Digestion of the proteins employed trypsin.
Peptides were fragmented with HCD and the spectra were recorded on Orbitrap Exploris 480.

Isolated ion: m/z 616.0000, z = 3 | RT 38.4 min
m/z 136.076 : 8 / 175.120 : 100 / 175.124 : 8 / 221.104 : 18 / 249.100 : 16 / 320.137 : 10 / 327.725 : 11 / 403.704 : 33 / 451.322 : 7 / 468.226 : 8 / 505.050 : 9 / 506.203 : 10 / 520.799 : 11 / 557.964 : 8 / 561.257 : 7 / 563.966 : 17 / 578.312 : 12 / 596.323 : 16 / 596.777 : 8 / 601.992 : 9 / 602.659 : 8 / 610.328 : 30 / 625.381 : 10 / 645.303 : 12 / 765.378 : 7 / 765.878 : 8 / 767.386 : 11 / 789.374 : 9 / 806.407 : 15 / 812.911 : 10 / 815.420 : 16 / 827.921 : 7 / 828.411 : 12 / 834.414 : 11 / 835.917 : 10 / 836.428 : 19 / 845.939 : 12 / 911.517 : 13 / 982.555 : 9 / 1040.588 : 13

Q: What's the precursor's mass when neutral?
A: First m/z − 1.00728, then × 3: 1844.978 Da.

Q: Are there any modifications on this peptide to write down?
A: Yes. Modification(s): a TMTpro tag on the N-terminus.

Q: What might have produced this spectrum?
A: [+304.2071]-DRDDEEGAPLLRR
Confidence in the match: confident, 99%

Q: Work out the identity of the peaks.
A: y1+ = 175.120, y5++ = 327.725, b4++ = 403.704, b5++ = 468.226, y9++ = 520.799, b7++ = 561.257, y10++ = 578.312, b8++ = 596.777, p-NH3+++ = 610.328, b9++ = 645.303, b4-NH3+ = 789.374, b4+ = 806.407, b12-NH3++ = 827.921, y9+ = 1040.588